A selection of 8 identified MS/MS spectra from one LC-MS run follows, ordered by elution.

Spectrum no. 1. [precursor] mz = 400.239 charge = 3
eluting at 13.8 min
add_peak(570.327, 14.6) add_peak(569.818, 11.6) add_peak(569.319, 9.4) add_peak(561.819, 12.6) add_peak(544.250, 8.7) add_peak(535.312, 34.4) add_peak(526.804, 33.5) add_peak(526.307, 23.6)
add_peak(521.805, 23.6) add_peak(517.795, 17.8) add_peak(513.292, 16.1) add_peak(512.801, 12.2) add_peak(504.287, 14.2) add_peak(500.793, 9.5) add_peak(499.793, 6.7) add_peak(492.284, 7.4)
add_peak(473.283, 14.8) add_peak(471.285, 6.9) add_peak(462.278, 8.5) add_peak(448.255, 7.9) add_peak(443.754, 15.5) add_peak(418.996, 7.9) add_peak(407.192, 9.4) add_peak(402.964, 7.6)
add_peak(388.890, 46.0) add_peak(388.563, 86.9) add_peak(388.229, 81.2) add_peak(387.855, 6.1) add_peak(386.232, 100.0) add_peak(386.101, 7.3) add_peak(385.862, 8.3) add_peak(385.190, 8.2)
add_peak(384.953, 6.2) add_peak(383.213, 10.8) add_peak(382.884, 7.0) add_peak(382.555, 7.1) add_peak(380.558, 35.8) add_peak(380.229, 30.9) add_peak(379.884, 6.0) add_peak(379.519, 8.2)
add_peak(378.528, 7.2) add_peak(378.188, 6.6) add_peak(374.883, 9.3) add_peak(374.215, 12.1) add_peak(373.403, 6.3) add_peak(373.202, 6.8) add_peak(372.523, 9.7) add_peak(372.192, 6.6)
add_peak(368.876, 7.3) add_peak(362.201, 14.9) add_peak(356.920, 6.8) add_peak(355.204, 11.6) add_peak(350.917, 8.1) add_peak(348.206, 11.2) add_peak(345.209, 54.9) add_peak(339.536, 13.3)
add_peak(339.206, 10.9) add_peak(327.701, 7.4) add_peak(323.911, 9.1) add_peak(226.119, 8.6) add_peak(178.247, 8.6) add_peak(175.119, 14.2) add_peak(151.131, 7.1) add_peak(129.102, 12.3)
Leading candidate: RRWARVAQR
How sure: 90%
Runners-up: n/a
Marked peaks:
y8++	521.805
y8-NH3++	513.292
y7++	443.754
y4	473.283
b4	570.327
b8-NH3++	504.287
y1	175.119
b8++	512.801
y3	374.215
b5-NH3++	355.204
y8+++	348.206

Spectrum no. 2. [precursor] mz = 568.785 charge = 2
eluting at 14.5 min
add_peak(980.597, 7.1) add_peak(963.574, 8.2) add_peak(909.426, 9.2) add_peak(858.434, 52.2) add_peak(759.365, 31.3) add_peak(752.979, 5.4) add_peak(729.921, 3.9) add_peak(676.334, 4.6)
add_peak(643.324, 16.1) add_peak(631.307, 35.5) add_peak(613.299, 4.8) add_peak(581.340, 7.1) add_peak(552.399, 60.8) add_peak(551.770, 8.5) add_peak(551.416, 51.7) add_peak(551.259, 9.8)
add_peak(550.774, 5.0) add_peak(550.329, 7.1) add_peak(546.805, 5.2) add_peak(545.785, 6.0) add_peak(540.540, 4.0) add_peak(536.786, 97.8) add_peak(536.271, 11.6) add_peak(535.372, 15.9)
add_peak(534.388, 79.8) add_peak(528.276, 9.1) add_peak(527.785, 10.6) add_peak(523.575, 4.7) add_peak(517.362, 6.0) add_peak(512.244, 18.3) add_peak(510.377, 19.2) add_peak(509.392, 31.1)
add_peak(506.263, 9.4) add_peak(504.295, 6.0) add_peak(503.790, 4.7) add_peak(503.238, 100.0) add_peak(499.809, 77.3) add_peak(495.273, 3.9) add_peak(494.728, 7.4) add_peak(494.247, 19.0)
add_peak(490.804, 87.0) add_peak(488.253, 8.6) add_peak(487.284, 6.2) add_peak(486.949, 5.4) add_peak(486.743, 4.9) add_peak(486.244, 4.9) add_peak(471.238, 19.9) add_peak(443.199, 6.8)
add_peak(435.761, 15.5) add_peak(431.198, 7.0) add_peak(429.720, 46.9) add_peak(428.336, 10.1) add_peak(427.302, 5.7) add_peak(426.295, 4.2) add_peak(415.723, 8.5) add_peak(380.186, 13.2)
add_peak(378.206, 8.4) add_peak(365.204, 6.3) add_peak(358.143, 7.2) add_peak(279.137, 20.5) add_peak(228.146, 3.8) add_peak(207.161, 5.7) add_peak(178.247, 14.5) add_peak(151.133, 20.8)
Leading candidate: ARHEHQVM[+15.9949]L
How sure: 99%
Runners-up: n/a
Protein match: Non-POU domain-containing octamer-binding protein (NONO, Q15233)
Taxon: Homo sapiens
Marked peaks:
b8++	503.238
prec-CH4SO++	536.786
b7	858.434
b7++	429.720
b5	631.307
b6	759.365
y2	279.137
b4	494.247
y5	643.324
b6++	380.186
y4	506.263
y7	909.426
y4-H2O	488.253
y3	378.206
b8-NH3++	494.728
b3	365.204
b5-H2O	613.299
b2	228.146

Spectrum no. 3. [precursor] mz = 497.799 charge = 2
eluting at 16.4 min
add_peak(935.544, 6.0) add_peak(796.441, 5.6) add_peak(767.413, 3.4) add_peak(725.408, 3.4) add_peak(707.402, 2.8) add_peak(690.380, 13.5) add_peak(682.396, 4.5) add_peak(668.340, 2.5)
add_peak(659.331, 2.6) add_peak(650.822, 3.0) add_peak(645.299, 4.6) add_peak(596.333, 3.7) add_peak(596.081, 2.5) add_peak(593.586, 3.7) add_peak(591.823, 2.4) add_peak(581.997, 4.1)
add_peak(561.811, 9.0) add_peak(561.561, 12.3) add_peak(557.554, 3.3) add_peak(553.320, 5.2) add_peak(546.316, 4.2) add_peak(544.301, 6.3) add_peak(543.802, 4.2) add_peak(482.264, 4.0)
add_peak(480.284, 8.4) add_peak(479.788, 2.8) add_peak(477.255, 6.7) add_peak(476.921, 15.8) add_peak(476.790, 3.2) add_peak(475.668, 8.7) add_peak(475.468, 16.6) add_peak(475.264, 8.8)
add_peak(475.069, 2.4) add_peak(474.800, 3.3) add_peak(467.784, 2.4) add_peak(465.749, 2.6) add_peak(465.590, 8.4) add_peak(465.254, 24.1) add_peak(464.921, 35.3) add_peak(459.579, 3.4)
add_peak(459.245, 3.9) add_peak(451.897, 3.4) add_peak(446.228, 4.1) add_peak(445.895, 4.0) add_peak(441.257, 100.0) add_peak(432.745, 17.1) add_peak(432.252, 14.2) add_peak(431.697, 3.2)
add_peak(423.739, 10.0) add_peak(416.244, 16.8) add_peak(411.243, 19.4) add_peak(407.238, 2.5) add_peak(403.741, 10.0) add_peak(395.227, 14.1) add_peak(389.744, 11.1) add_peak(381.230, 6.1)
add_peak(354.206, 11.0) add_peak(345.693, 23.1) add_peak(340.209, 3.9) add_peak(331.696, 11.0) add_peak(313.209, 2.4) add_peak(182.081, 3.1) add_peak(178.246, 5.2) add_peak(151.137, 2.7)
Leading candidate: RRISGHVGI
How sure: 99%
Runners-up: n/a
Protein match: tRNA (34-2'-O)-methyltransferase regulator WDR6 (WDR6, Q9NNW5)
Taxon: Homo sapiens
Marked peaks:
b6-NH3++	345.693
b8++	432.252
b7-NH3++	395.227
b6-NH3	690.380
b6++	354.206
b8-NH3++	423.739
b7++	403.741
b5-NH3	553.320
y7	682.396
y5	482.264
b6	707.402
y4-H2O	407.238
b2	313.209

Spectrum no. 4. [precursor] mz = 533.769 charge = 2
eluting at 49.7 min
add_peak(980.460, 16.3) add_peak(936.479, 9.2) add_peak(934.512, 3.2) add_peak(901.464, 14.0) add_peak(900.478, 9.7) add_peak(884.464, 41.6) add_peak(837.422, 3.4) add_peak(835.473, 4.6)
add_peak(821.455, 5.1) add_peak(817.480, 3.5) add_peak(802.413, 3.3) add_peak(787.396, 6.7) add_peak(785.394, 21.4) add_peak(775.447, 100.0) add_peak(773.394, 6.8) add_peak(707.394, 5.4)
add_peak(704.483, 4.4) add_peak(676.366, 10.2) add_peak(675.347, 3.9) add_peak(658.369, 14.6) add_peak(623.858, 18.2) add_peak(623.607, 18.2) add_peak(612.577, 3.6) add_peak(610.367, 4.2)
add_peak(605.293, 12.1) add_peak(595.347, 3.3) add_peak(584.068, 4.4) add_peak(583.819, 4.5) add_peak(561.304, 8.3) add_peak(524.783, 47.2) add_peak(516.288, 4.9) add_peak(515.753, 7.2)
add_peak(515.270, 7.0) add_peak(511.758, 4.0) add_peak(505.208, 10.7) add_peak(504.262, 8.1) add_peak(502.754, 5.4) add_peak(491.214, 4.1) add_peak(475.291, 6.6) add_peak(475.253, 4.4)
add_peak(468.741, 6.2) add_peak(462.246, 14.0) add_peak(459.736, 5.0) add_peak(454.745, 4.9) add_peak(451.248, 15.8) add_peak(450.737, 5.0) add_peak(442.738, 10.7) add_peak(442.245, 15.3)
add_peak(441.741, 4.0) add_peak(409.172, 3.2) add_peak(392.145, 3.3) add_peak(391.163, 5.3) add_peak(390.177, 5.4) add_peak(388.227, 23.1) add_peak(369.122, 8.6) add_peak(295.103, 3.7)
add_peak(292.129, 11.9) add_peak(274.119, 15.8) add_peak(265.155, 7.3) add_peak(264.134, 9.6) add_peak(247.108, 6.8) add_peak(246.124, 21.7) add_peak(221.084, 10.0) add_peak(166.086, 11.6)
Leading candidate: GRTFPVDQF
How sure: 90%
Runners-up: n/a
Protein match: Putative ATP-dependent RNA helicase DHX57 (DHX57, Q6P158)
Taxon: Homo sapiens
Marked peaks:
b6	658.369
b4	462.246
y5	605.293
y1	166.086
b7	773.394
y3-H2O	391.163
y4-NH3	491.214
y3-NH3	392.145
y3	409.172

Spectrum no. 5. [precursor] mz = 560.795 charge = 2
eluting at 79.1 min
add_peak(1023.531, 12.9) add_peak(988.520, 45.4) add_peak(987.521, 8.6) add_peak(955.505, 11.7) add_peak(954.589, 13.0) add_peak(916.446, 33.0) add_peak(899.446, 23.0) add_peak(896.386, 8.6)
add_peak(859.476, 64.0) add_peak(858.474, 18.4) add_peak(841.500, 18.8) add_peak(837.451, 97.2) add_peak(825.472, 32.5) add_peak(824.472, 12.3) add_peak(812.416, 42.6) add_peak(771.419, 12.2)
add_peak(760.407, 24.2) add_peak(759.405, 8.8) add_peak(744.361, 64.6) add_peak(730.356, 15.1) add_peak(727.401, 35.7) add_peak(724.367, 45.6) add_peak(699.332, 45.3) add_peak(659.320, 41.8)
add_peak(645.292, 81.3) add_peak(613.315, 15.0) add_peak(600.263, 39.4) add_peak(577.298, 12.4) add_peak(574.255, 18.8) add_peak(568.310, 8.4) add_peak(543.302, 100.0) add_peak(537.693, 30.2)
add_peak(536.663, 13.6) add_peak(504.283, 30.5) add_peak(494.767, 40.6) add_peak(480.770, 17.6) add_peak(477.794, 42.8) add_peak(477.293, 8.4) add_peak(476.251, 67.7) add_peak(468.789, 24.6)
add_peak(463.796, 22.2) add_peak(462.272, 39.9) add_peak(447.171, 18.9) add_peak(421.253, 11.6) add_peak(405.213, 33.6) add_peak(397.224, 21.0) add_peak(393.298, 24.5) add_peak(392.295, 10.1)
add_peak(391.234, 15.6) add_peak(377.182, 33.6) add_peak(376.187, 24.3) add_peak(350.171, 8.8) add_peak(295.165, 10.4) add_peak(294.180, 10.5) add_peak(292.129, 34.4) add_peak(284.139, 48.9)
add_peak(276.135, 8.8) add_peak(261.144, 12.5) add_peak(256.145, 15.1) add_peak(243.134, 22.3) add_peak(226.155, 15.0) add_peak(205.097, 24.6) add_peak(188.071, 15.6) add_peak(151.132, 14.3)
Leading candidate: PWLFDAPKF
How sure: 99%
Runners-up: n/a
Protein match: Uridine diphosphate glucose pyrophosphatase NUDT22 (NUDT22, Q9BRQ3)
Taxon: Homo sapiens
Marked peaks:
y7	837.451
b2	284.139
y6	724.367
b5	659.320
y4	462.272
int LFD	376.187
b3	397.224
y3	391.234
a2	256.145
b6	730.356
y8	1023.531
y5	577.298
b8	955.505
y2	294.180

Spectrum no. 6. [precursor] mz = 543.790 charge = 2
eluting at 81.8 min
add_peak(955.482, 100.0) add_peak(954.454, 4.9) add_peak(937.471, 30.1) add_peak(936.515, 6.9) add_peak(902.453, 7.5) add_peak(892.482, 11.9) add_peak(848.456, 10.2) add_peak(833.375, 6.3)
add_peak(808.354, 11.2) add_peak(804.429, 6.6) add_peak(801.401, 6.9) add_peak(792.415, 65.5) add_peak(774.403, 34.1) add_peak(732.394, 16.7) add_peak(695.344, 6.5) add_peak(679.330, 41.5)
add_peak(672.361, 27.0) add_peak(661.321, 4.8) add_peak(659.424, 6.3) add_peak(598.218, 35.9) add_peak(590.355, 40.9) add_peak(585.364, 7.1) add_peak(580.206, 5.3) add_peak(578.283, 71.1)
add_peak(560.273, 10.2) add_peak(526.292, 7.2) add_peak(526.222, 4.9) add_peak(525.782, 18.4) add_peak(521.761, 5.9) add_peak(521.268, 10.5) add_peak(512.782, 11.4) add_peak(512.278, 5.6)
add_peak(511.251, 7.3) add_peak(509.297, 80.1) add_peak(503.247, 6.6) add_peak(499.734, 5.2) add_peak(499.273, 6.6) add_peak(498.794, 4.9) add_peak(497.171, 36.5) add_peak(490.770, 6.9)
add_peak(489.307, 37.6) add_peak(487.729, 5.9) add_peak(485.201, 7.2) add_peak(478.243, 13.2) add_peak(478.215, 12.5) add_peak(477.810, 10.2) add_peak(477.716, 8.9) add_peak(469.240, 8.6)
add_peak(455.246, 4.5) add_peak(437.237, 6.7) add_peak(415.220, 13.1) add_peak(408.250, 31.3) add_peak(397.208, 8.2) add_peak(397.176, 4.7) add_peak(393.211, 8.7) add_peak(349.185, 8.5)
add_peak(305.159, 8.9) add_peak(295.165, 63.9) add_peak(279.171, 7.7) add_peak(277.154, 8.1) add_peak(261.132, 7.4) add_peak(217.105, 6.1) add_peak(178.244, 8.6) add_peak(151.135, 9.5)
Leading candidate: ALTEYTLYL
How sure: 99%
Runners-up: n/a
Protein match: Ubiquitin conjugation factor E4 A (UBE4A, Q14139)
Taxon: Homo sapiens
Marked peaks:
b8	955.482
y4	509.297
b5	578.283
b7	792.415
y2	295.165
b6	679.330
b7-H2O	774.403
y3	408.250
b8-H2O	937.471
y5	672.361
b4	415.220
b5-H2O	560.273
b4-H2O	397.208
y2-H2O	277.154
y7	902.453
y6	801.401
b6-H2O	661.321

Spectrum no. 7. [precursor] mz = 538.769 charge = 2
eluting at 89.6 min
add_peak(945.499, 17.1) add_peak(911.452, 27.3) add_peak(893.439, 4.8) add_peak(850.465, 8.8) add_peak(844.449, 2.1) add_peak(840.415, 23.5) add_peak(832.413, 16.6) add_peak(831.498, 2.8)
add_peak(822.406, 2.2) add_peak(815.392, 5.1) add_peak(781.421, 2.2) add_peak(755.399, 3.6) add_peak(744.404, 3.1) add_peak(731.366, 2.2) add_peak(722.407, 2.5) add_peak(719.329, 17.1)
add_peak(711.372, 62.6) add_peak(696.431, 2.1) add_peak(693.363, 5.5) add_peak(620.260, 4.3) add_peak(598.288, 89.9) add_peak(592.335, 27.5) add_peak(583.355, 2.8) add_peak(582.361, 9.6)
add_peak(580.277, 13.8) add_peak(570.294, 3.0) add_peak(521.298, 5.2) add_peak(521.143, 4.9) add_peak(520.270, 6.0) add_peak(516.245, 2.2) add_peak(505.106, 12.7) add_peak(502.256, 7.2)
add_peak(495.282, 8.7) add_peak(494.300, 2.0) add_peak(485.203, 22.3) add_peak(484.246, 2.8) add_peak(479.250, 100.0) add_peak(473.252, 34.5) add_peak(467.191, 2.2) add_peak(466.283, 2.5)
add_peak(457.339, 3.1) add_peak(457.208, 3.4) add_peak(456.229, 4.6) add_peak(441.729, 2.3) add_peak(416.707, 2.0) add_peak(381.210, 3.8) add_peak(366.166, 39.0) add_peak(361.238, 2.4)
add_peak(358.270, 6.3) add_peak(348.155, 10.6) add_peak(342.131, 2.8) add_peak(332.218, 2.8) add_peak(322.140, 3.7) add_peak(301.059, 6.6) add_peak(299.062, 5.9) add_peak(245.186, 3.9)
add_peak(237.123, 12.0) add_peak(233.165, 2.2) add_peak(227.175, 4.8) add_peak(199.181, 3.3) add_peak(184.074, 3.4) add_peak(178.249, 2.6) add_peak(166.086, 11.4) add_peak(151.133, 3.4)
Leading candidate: SYAYILEAF
How sure: 99%
Runners-up: n/a
Marked peaks:
y4	479.250
b5	598.288
b6	711.372
y3	366.166
y5	592.335
b8	911.452
b7	840.415
b4	485.203
b5-H2O	580.277
y2	237.123
y1	166.086
y3-H2O	348.155
b6-H2O	693.363
b8-H2O	893.439
int IL	227.175
b3	322.140
y6	755.399
a4	457.208
int IL-CO	199.181
a5	570.294
b7-H2O	822.406
b4-H2O	467.191

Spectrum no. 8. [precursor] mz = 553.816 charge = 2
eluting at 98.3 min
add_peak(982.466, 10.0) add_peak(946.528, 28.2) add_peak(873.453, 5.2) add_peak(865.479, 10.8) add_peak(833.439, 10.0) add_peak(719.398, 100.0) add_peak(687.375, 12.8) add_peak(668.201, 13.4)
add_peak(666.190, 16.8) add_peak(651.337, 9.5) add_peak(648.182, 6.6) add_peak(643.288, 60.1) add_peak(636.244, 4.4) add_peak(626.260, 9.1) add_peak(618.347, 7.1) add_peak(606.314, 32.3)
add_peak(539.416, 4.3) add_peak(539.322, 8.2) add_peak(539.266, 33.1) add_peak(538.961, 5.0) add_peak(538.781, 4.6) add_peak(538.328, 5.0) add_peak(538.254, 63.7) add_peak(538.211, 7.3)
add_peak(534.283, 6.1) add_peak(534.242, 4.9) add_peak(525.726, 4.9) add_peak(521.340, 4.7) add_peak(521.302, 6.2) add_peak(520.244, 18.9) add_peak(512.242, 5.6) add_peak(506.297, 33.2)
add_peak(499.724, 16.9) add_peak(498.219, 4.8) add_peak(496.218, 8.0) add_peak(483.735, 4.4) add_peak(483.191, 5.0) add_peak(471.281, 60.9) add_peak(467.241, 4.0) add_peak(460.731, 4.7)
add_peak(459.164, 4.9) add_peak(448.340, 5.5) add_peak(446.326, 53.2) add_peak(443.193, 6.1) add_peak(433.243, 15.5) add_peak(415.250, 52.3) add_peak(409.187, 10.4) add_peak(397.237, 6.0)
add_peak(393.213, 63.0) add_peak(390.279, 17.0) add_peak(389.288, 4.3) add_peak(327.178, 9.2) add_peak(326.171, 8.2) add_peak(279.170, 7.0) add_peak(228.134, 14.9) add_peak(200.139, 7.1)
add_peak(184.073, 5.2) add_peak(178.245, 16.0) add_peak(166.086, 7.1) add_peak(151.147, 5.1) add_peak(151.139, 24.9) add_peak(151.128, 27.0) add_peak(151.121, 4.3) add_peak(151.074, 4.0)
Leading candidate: TIISWLNLF
How sure: 99%
Runners-up: n/a
Protein match: G1/S-specific cyclin-E2 (CCNE2, O96020)
Taxon: Homo sapiens
Marked peaks:
y3	393.213
y4	506.297
y1	166.086
y2	279.170

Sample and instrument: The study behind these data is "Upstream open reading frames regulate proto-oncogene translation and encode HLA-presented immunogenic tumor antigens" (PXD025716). Sample source (organism): Homo sapiens. HLA class I immunoaffinity purification with pan-HLA antibody W6/32 from CD34-enriched progenitor cells; peptides separated on 25 cm PepMap nano-LC column, 90 min gradient, Orbitrap Fusion Lumos, data-dependent top-speed CID, m/z 400–650. Experimental condition: material: CD34-enriched hematopoietic progenitor cells from mobilized blood; clinical group: benign (no hematological malignancy); extract: HLA class I peptides (W6/32 immunoaffinity); method: nano-LC-MS/MS, Orbitrap Fusion Lumos, CID, positive. Enzyme: none (no digestion step). These are CID spectra.